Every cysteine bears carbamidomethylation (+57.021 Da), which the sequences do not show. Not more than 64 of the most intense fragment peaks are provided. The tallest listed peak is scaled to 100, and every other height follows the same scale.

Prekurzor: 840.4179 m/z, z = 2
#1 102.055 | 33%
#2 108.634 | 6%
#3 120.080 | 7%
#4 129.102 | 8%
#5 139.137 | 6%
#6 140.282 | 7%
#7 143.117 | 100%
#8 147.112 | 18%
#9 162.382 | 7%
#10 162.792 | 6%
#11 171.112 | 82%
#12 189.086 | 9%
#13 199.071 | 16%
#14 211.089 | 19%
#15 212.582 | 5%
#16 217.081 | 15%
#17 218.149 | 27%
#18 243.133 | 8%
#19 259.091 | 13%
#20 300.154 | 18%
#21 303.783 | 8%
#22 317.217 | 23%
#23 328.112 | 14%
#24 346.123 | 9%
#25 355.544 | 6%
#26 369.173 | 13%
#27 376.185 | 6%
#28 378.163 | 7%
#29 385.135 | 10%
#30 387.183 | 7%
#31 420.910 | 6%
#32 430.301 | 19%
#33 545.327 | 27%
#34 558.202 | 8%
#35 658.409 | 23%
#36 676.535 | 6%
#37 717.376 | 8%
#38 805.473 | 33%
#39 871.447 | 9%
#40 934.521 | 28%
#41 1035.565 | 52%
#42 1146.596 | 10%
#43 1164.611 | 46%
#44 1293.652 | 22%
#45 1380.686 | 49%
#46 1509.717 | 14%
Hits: {"GLESEETEFLDLVAK": 0.99}
Bond coverage: 13 of 14
Protein: PSME3-interacting protein-like isoform X1 (LOC116296597, A0A6P8HYM3)
Position in protein: 76-90
Precursor neutral mass: 1678.821 Da
Ions assigned:
* 143.117 = a2
* 171.112 = b2
* 1035.565 = y9
* 1380.686 = y12
* 1164.611 = y10
* 102.055 = Imm-E
* 805.473 = y7
* 934.521 = y8
* 545.327 = y5
* 218.149 = y2
* 658.409 = y6
* 317.217 = y3
* 1293.652 = y11
* 430.301 = y4
* 147.112 = y1
* 300.154 = b3
* 199.071 = internal ES-H2O
* 217.081 = internal ES
* 328.112 = internal ESE-H2O
* 1509.717 = y13
* 259.091 = internal EE
* 369.173 = b4-H2O
* 1146.596 = y10-H2O
* 346.123 = internal ESE
* 189.086 = internal ES-CO
* 129.102 = y1-H2O
* 243.133 = internal LE
* 120.080 = Imm-F
* 387.183 = b4
* 378.163 = internal TEF
* 376.185 = internal FLD

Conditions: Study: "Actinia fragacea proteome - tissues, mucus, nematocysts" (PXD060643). Origin (species): Actinia fragacea. Conditions of this sample: extract: SDT buffer protein extract, trypsin digest. For digestion, trypsin was used. Fragmentation: HCD; instrument: Q Exactive HF.